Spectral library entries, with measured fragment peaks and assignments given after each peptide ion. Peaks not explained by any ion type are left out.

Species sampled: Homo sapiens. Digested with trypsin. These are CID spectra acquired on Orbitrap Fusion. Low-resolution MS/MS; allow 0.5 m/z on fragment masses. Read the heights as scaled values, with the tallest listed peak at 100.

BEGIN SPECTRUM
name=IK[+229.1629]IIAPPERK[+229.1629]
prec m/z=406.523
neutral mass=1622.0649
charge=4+
|m/e|RelativeIntensity|Ion|
|---|---|---|
|285.92|14|y5³⁺|
|292.76|16|b3²⁺|
|349.28|10|b4²⁺|
|379.71|4|y4²⁺|
|384.84|11|b5²⁺|
|428.32|69|y5²⁺|
|463.85|100|y6²⁺|
|471.28|27|b2|
|472.30|4|b2 13C|
|520.42|56|y7²⁺|
|546.33|2|b8²⁺|
|576.94|7|y8²⁺|
|584.46|10|b3|
END SPECTRUM
Confidence: 0.99